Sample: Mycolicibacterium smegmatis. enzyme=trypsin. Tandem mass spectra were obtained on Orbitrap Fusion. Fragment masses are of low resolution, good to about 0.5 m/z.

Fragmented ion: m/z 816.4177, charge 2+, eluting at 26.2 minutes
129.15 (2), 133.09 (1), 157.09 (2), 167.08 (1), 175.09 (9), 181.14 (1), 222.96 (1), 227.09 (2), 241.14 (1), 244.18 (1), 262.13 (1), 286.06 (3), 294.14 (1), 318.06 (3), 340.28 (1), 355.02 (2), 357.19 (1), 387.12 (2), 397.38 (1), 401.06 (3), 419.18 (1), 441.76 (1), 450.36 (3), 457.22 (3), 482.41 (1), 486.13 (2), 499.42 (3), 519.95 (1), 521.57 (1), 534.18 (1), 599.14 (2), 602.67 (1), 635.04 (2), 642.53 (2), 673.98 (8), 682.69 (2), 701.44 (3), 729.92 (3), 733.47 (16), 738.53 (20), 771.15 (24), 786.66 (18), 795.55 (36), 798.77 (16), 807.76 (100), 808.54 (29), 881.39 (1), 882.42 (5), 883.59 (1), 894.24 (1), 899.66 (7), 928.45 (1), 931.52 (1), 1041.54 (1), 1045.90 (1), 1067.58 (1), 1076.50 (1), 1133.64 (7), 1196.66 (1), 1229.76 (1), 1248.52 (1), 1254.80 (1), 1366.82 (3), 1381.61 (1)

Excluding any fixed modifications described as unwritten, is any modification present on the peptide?
Yes, this peptide has carbamidomethylation on C13.

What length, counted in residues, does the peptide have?
A total of 14 residues.

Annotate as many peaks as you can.
175.09 y1, 733.47 y6, 1133.64 y10, 673.98 y12++, 738.53 y13++, 286.06 b2, 499.42 b4, 899.66 b8, 450.36 b8++, 157.09 y1-H2O, 318.06 y2-NH3, 882.42 b8-NH3, 129.15 a1, 807.76 prec-H2O++, 883.59 b8-NH3 iso1

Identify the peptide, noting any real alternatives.
1. REGRPSTDAILTC(+57.02)R | very strong, 99%

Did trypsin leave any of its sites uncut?
1 missed: after R1.

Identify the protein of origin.
Polyribonucleotide nucleotidyltransferase (pnp, A0QVQ5), residues 92 to 105.

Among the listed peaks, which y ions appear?
y1, y6, y10, y12 and y13.